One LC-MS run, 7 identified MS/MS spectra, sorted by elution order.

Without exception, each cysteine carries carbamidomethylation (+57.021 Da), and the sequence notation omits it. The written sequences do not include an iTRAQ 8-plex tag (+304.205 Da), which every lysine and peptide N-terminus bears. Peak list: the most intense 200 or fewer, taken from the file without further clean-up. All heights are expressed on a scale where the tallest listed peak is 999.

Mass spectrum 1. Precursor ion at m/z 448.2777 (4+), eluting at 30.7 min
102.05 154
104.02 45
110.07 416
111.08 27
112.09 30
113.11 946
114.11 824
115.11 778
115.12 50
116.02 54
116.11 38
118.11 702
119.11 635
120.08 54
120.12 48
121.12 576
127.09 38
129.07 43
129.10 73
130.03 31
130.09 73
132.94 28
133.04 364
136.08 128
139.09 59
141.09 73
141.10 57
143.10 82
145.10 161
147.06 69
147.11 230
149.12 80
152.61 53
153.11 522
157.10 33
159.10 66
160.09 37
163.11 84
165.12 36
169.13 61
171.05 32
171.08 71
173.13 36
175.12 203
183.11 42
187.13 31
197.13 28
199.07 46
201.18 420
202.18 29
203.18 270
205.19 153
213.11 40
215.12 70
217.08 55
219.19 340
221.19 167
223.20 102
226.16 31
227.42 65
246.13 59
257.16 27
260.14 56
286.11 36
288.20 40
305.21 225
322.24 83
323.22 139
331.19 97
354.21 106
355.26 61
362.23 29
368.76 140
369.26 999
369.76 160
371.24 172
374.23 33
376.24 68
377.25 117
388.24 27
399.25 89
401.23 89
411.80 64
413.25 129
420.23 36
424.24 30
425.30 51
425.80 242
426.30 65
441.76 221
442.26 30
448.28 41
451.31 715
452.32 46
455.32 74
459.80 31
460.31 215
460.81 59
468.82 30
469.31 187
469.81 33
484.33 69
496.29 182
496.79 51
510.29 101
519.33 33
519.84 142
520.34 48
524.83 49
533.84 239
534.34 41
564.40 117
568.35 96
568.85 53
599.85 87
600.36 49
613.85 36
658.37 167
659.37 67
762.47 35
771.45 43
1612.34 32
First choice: KLSECLK
Conf.: 98%
Other contenders: none found
Labelled peaks: 102.05 -> immonium E, 113.11 -> reporter, 114.11 -> reporter, 115.11 -> reporter, 115.12 -> reporter, 116.11 -> reporter, 118.11 -> reporter, 119.11 -> reporter, 120.12 -> reporter, 121.12 -> reporter, 133.04 -> immonium C(cam), 226.16 -> y1(2+), 305.21 -> tag ion, 354.21 -> y3-17(2+), 369.26 -> b1(2+), 369.76 -> b1(2+)+i, 425.80 -> b2(2+), 426.30 -> b2(2+)+i, 451.31 -> y1, 452.32 -> y1+i, 460.31 -> b3-18(2+), 460.81 -> b3-18(2+)+i, 469.31 -> b3(2+), 469.81 -> b3(2+)+i, 524.83 -> b4-18(2+), 533.84 -> b4(2+), 534.34 -> b4(2+)+i, 564.40 -> y2, 613.85 -> b5(2+)

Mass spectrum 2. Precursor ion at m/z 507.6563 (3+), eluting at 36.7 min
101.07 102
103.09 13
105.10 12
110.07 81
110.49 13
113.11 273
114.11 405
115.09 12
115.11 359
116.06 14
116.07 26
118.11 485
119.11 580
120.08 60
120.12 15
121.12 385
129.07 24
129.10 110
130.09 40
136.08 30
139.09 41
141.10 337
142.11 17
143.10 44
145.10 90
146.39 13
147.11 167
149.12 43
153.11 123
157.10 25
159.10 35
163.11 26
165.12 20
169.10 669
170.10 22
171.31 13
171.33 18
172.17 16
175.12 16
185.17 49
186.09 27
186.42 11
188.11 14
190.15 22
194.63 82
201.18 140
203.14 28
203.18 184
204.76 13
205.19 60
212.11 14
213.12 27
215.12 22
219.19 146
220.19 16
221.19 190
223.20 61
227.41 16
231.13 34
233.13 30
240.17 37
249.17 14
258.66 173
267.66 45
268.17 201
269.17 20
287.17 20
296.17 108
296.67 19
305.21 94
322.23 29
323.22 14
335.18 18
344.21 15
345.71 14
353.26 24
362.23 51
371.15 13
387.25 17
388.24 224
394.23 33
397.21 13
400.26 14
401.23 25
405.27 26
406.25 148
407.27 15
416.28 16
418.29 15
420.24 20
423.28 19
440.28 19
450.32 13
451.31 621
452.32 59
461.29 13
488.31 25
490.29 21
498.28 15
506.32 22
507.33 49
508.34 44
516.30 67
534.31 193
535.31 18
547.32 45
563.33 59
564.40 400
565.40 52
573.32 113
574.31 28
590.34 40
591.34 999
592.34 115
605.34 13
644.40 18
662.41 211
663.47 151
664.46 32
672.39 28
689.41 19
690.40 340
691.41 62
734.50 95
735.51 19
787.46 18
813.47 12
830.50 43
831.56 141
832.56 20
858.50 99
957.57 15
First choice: TQGVPAVLK
Conf.: 99%
Other contenders: none found
Labelled peaks: 101.07 -> immonium Q, 113.11 -> reporter, 114.11 -> reporter, 115.11 -> reporter, 118.11 -> reporter, 119.11 -> reporter, 120.12 -> reporter, 121.12 -> reporter, 129.10 -> internal-GV-28, 157.10 -> internal-GV, 169.10 -> internal-PA, 170.10 -> internal-PA+i, 186.09 -> internal-QG, 268.17 -> internal-VPA, 269.17 -> internal-VPA+i, 305.21 -> tag ion, 406.25 -> b1, 416.28 -> y5(2+), 451.31 -> y1, 452.32 -> y1+i, 516.30 -> b2-18, 534.31 -> b2, 564.40 -> y2, 565.40 -> y2+i, 573.32 -> b3-18, 574.31 -> b3-17, 591.34 -> b3, 592.34 -> b3+i, 662.41 -> a4, 663.47 -> y3, 672.39 -> b4-18, 690.40 -> b4, 691.41 -> b4+i, 734.50 -> y4, 735.51 -> y4+i, 787.46 -> b5, 830.50 -> a6, 831.56 -> y5, 832.56 -> y5+i, 858.50 -> b6, 957.57 -> b7

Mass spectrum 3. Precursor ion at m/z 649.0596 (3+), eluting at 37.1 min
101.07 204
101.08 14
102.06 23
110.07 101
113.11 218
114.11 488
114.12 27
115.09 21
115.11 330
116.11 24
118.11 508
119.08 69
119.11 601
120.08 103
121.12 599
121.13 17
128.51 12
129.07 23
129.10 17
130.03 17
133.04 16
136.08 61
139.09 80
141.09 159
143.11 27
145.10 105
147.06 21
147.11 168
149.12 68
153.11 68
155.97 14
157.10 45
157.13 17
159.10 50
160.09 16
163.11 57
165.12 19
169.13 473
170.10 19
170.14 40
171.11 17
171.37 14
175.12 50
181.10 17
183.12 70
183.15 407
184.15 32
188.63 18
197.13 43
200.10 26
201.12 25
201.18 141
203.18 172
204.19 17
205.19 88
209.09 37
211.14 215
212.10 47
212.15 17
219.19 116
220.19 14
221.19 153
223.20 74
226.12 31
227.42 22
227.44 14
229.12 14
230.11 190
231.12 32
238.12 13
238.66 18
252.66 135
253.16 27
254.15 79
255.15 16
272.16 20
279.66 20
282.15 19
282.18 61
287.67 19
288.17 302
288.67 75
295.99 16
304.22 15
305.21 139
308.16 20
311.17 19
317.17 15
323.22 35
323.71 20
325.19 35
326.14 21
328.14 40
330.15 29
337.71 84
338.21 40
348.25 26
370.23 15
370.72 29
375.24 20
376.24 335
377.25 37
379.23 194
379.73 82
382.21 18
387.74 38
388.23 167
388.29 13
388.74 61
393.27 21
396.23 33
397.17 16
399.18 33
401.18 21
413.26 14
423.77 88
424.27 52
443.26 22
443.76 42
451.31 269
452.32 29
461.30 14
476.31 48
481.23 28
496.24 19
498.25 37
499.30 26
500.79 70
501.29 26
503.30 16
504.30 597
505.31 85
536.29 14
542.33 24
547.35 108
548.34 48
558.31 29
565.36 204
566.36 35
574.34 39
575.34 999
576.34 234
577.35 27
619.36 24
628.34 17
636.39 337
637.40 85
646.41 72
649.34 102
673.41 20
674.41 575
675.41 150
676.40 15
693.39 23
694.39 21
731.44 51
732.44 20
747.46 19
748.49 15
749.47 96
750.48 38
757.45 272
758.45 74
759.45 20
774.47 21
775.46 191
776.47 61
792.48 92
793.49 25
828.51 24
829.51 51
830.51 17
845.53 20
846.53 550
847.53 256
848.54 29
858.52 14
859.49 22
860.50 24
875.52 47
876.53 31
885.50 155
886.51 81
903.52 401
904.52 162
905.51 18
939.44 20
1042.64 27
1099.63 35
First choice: AQAVTQPVPLANK
Conf.: 99%
Other contenders: none found
Labelled peaks: 101.07 -> immonium Q, 113.11 -> reporter, 114.11 -> reporter, 114.12 -> reporter, 115.11 -> reporter, 116.11 -> reporter, 118.11 -> reporter, 119.11 -> reporter, 121.12 -> reporter, 169.13 -> internal-PV-28, 170.14 -> internal-PV-28+i, 171.11 -> internal-AV, 183.15 -> internal-PL-28, 184.15 -> internal-PL-28+i, 197.13 -> internal-PV, 201.12 -> internal-VT, 211.14 -> internal-PL, 212.15 -> internal-PL+i, 226.12 -> internal-QP, 230.11 -> internal-TQ, 231.12 -> internal-TQ+i, 254.15 -> internal-AVT-18, 255.15 -> internal-AVT-18+i, 272.16 -> internal-AVT, 282.18 -> internal-PLA, 305.21 -> tag ion, 348.25 -> a1, 375.24 -> y4(2+), 376.24 -> b1, 377.25 -> b1+i, 423.77 -> y5(2+), 424.27 -> y5(2+)+i, 451.31 -> y1, 452.32 -> y1+i, 476.31 -> a2, 504.30 -> b2, 505.31 -> b2+i, 547.35 -> a3, 558.31 -> b3-17, 565.36 -> y2, 566.36 -> y2+i, 575.34 -> b3, 576.34 -> b3+i, 577.35 -> b3+2i, 619.36 -> y3-17, 636.39 -> y3, 637.40 -> y3+i, 646.41 -> a4, 674.41 -> b4, 675.41 -> b4+i, 747.46 -> a5, 749.47 -> y4, 750.48 -> y4+i, 757.45 -> b5-18, 758.45 -> b5-18+i, 759.45 -> b5-18+2i, 775.46 -> b5, 829.51 -> y5-17, 830.51 -> y5-17+i, 846.53 -> y5, 847.53 -> y5+i, 848.54 -> y5+2i, 875.52 -> a6, 876.53 -> a6+i, 885.50 -> b6-18, 886.51 -> b6-18+i, 903.52 -> b6, 904.52 -> b6+i, 905.51 -> b6+2i, 1042.64 -> y7, 1099.63 -> b8

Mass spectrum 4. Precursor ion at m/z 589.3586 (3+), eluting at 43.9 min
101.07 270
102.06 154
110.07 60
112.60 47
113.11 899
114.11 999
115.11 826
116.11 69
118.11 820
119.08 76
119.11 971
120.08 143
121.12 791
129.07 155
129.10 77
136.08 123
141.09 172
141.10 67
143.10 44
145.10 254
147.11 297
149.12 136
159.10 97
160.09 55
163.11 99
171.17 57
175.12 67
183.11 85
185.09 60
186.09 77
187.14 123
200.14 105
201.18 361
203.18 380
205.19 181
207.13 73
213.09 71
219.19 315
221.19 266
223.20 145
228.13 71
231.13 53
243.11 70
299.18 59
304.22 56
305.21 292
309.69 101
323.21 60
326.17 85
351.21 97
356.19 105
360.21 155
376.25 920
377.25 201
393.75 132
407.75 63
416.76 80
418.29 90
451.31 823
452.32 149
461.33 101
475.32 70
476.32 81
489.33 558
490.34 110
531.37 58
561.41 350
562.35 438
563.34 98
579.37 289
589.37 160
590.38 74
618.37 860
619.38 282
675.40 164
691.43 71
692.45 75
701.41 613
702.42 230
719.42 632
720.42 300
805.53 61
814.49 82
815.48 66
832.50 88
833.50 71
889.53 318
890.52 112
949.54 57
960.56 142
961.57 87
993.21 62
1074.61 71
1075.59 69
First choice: ALETIGANLQK
Conf.: 99%
Other contenders: none found
Labelled peaks: 101.07 -> immonium Q, 102.06 -> immonium E, 113.11 -> reporter, 114.11 -> reporter, 115.11 -> reporter, 116.11 -> reporter, 118.11 -> reporter, 119.11 -> reporter, 121.12 -> reporter, 129.07 -> internal-GA, 186.09 -> internal-AN, 200.14 -> internal-NL-28, 228.13 -> internal-NL, 305.21 -> tag ion, 356.19 -> internal-NLQ, 376.25 -> b1, 377.25 -> b1+i, 451.31 -> y1, 452.32 -> y1+i, 461.33 -> a2, 489.33 -> b2, 562.35 -> y2-17, 579.37 -> y2, 618.37 -> b3, 619.38 -> b3+i, 692.45 -> y3, 701.41 -> b4-18, 702.42 -> b4-18+i, 719.42 -> b4, 720.42 -> b4+i, 814.49 -> b5-18, 832.50 -> b5, 833.50 -> b5+i, 889.53 -> b6, 960.56 -> b7, 961.57 -> b7+i

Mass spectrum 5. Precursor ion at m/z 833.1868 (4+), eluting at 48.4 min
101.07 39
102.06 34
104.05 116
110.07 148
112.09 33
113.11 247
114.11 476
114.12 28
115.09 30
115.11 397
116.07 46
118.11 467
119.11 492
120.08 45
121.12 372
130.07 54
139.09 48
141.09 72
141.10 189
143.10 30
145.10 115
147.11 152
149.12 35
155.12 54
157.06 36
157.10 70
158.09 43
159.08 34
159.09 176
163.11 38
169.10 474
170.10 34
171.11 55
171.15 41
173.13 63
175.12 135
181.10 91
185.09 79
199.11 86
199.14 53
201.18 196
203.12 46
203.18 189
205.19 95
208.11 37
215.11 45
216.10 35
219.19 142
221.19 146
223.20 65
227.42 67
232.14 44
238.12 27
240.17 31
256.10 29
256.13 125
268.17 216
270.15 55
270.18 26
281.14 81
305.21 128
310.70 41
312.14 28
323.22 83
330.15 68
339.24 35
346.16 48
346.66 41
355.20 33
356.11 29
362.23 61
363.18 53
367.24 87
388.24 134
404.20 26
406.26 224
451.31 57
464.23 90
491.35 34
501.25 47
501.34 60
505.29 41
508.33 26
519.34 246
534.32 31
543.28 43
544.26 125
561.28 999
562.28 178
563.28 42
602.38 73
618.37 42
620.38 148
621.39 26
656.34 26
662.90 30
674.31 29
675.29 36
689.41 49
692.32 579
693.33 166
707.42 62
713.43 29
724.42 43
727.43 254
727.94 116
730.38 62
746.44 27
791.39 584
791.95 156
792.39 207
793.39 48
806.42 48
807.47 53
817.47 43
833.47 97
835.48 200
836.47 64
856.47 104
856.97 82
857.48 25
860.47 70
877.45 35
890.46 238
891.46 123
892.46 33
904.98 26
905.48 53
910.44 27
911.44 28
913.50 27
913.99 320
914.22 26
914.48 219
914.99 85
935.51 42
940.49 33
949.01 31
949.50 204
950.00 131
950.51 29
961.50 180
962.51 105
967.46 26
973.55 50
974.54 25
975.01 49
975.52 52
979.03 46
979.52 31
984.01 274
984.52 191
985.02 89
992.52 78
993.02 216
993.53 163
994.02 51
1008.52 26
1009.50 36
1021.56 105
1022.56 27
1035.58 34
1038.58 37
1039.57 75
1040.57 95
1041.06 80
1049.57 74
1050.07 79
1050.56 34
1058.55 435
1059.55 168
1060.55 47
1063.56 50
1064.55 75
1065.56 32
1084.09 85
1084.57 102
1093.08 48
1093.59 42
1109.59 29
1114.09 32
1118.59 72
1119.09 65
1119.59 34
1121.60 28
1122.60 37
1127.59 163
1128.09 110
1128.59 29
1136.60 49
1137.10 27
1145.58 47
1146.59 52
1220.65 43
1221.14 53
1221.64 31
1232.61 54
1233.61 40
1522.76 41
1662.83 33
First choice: TITSQWKEEDASLSSPAVVMPTMGR
Conf.: 99%
Other contenders: none found
Labelled peaks: 101.07 -> immonium Q, 102.06 -> immonium E, 104.05 -> immonium M, 112.09 -> immonium R-17, 113.11 -> reporter, 114.11 -> reporter, 114.12 -> reporter, 115.11 -> reporter, 118.11 -> reporter, 119.11 -> reporter, 121.12 -> reporter, 157.10 -> internal-SP-28, 158.09 -> y1-17, 159.08 -> internal-AS, 159.09 -> immonium W, 169.10 -> internal-PA, 170.10 -> internal-PA+i, 171.11 -> internal-AV, 171.15 -> internal-VV-28, 175.12 -> y1, 181.10 -> internal-PT-18, 185.09 -> internal-SP, 199.11 -> internal-PT, 199.14 -> internal-VV, 215.11 -> y2-17, 216.10 -> internal-SQ, 232.14 -> y2, 238.12 -> internal-SPA-18, 256.13 -> internal-SPA, 268.17 -> internal-PAV, 270.18 -> internal-AVV, 281.14 -> y5(2+), 312.14 -> internal-MPT-18, 330.15 -> internal-MPT, 346.16 -> y3-17, 346.66 -> y6(2+), 355.20 -> internal-SPAV, 363.18 -> y3, 367.24 -> internal-PAVV, 406.26 -> b1, 464.23 -> y4, 491.35 -> a2, 501.34 -> b2-18, 519.34 -> b2, 543.28 -> y5-18, 544.26 -> y5-17, 561.28 -> y5, 562.28 -> y5+i, 563.28 -> y5+2i, 602.38 -> b3-18, 620.38 -> b3, 621.39 -> b3+i, 674.31 -> y6-18, 675.29 -> y6-17, 689.41 -> b4-18, 692.32 -> y6, 693.33 -> y6+i, 707.42 -> b4, 727.43 -> b7(2+), 727.94 -> b7(2+)+i, 791.39 -> y7, 791.95 -> b8(2+), 792.39 -> y7+i, 793.39 -> y7+2i, 806.42 -> internal-KEED, 817.47 -> b5-18, 835.48 -> b5, 856.47 -> b9(2+), 856.97 -> b9(2+)+i, 890.46 -> y8, 891.46 -> y8+i, 892.46 -> y8+2i, 904.98 -> b10-18(2+), 905.48 -> b10-17(2+), 913.99 -> b10(2+), 940.49 -> b11-18(2+), 949.50 -> b11(2+), 950.00 -> b11(2+)+i, 961.50 -> y9, 984.01 -> b12-18(2+), 984.52 -> b12-18(2+)+i, 985.02 -> b12-18(2+)+2i, 993.02 -> b12(2+), 993.53 -> b12(2+)+i, 1021.56 -> b6, 1022.56 -> b6+i, 1040.57 -> b13-18(2+), 1041.06 -> b13-18(2+)+i, 1049.57 -> b13(2+), 1050.07 -> b13(2+)+i, 1058.55 -> y10, 1059.55 -> y10+i, 1060.55 -> y10+2i, 1084.09 -> b14-18(2+), 1084.57 -> b14-17(2+), 1093.08 -> b14(2+), 1093.59 -> b14(2+)+i, 1127.59 -> b15-18(2+), 1128.09 -> b15-18(2+)+i, 1128.59 -> b15-18(2+)+2i, 1136.60 -> b15(2+), 1137.10 -> b15(2+)+i, 1145.58 -> y11, 1146.59 -> y19-17(2+), 1220.65 -> b17(2+), 1232.61 -> y12, 1233.61 -> y12+i

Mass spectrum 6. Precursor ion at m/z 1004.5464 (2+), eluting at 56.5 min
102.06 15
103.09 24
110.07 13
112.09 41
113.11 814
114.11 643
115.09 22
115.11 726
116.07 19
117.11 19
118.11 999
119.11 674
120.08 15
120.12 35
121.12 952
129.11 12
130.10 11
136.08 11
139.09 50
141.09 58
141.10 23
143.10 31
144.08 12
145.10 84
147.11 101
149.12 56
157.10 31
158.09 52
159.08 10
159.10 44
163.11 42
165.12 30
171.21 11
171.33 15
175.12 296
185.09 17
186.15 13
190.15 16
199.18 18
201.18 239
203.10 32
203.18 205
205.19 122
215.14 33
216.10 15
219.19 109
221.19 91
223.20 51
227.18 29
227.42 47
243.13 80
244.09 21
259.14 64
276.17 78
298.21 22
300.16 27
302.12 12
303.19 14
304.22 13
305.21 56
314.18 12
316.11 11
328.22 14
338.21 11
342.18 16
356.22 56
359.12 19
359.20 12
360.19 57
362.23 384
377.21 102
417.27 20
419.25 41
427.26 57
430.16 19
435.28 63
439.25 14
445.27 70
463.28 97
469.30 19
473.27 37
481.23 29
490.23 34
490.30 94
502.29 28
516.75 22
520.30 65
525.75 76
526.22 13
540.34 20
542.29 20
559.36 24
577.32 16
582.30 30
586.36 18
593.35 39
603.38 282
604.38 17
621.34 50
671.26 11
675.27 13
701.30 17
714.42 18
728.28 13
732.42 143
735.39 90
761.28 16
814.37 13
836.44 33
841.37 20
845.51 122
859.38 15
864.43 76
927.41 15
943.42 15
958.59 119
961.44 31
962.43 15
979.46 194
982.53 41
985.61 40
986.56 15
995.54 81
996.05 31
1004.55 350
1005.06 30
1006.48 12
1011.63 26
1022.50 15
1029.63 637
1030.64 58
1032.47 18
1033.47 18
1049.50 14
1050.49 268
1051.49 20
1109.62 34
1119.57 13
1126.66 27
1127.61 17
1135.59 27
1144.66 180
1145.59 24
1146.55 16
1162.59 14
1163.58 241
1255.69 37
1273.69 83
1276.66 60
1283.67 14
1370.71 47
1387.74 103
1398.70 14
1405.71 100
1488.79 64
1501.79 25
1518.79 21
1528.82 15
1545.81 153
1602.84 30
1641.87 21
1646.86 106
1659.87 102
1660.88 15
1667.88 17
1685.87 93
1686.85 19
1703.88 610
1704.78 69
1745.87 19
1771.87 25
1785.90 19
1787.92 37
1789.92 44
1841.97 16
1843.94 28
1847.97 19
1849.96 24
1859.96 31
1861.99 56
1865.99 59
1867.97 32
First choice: GTGTNEDALIEILTTR
Conf.: 99%
Other contenders: none found
Labelled peaks: 102.06 -> immonium E, 112.09 -> immonium R-17, 113.11 -> reporter, 114.11 -> reporter, 115.11 -> reporter, 117.11 -> reporter, 118.11 -> reporter, 119.11 -> reporter, 120.12 -> reporter, 121.12 -> reporter, 129.11 -> immonium R, 158.09 -> y1-17, 159.08 -> internal-TG, 175.12 -> y1, 185.09 -> internal-TT-18, 199.18 -> internal-LI-28, 203.10 -> internal-TT, 215.14 -> internal-LT, 216.10 -> internal-TN, 227.18 -> internal-LI, 243.13 -> internal-IE, 244.09 -> internal-NE, 259.14 -> y2-17, 276.17 -> y2, 298.21 -> internal-ALI, 300.16 -> internal-DAL, 316.11 -> internal-EDA, 328.22 -> internal-ILT, 356.22 -> internal-LIE, 359.12 -> internal-NED, 359.20 -> y3-18, 360.19 -> y3-17, 362.23 -> b1, 377.21 -> y3, 430.16 -> internal-NEDA, 435.28 -> a2, 445.27 -> b2-18, 463.28 -> b2, 469.30 -> internal-LIEI, 473.27 -> y4-17, 490.30 -> y4, 502.29 -> b3-18, 520.30 -> b3, 586.36 -> y5-17, 593.35 -> a4, 603.38 -> y5, 621.34 -> b4, 714.42 -> y6-18, 732.42 -> y6, 735.39 -> b5, 836.44 -> a6, 845.51 -> y7, 864.43 -> b6, 958.59 -> y8, 961.44 -> b7-18, 962.43 -> b7-17, 979.46 -> b7, 995.54 -> prec-18(2+), 996.05 -> prec-18(2+)+i, 1004.55 -> prec(2+), 1011.63 -> y9-18, 1022.50 -> a8, 1029.63 -> y9, 1030.64 -> y9+i, 1032.47 -> b8-18, 1033.47 -> b8-17, 1050.49 -> b8, 1051.49 -> b8+i, 1127.61 -> y10-17, 1135.59 -> a9, 1144.66 -> y10, 1146.55 -> b9-17, 1163.58 -> b9, 1255.69 -> y11-18, 1273.69 -> y11, 1276.66 -> b10, 1370.71 -> y12-17, 1387.74 -> y12, 1405.71 -> b11, 1488.79 -> y13, 1518.79 -> b12, 1545.81 -> y14, 1646.86 -> y15

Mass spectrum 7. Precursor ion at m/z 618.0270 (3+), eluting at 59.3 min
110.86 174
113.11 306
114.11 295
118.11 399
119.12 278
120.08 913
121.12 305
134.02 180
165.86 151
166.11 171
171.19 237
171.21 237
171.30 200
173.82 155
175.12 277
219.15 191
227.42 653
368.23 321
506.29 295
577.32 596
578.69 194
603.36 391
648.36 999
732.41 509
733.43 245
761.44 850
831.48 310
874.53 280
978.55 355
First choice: SNAALLFVEAFPIR
Conf.: 99%
Other contenders: none found
Labelled peaks: 113.11 -> reporter, 114.11 -> reporter, 118.11 -> reporter, 119.12 -> reporter, 121.12 -> reporter, 175.12 -> y1, 368.23 -> y3-17, 506.29 -> b2, 577.32 -> b3, 603.36 -> y5, 648.36 -> b4, 732.41 -> y6, 761.44 -> b5, 831.48 -> y7, 874.53 -> b6, 978.55 -> y8

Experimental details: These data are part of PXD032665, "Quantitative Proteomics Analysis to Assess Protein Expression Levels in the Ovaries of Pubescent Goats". The sample was taken from Capra hircus. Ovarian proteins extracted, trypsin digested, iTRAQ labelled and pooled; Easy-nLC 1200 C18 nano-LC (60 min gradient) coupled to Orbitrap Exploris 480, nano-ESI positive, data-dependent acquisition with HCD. Conditions of this sample: strain: Anhui white goat; material: ovary; itraq mix: prepubertal and pubertal ovaries. Digestion protease: trypsin.